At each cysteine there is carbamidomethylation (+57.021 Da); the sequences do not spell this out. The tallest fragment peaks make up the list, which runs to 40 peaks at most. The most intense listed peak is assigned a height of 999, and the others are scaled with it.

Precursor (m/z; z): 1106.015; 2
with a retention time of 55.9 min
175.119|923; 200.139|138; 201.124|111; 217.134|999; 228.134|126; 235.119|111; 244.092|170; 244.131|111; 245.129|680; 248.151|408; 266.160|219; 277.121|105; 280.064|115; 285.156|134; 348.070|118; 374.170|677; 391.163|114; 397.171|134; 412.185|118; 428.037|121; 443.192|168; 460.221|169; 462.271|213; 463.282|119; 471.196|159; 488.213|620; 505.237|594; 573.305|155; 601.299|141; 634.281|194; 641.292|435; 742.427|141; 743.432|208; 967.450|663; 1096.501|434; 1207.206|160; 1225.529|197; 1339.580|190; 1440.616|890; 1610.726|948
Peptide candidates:
  PFENLGITNEEGYIETNDR [high, 99%]
Elemental formula: C95H143N25O36 | Calculated mass: 2210.0128 Da | Bond coverage: 12 of 18 | From protein: Thioredoxin reductase (trxB, P80880) | Location: 247-265 | Taxon: Bacillus subtilis | Precursor neutral mass: 2210.015 Da | Order not shown by the fragments: P1-F2, G6-I7, G12-I14, T16-D18
Peak assignments:
175.119|923 y1; 200.139|138 int. NL-CO; 201.124|111 ?; 217.134|999 a2; 228.134|126 int. NL; 235.119|111 ?; 244.092|170 int. EN; 244.131|111 ?; 245.129|680 b2; 248.151|408 ?; 266.160|219 ?; 277.121|105 int. FE; 280.064|115 ?; 285.156|134 int. NLG; 348.070|118 ?; 374.170|677 b3; 391.163|114 int. FEN; 397.171|134 ?; 412.185|118 ?; 428.037|121 ?; 443.192|168 ?; 460.221|169 a4; 462.271|213 ?; 463.282|119 ?; 471.196|159 ?; 488.213|620 b4; 505.237|594 y4; 573.305|155 a5; 601.299|141 b5; 634.281|194 y5; 641.292|435 b6-NH3; 742.427|141 ?; 743.432|208 ?; 967.450|663 y8; 1096.501|434 y9; 1207.206|160 ?; 1225.529|197 y10; 1339.580|190 y11; 1440.616|890 y12; 1610.726|948 y14

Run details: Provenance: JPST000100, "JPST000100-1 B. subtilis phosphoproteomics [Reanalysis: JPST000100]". Taxonomy: Bacillus subtilis. Recorded for this sample: extract: phosphopeptide enrichment. Enzyme used for proteolysis: trypsin. Spectra were acquired on TripleTOF 5600.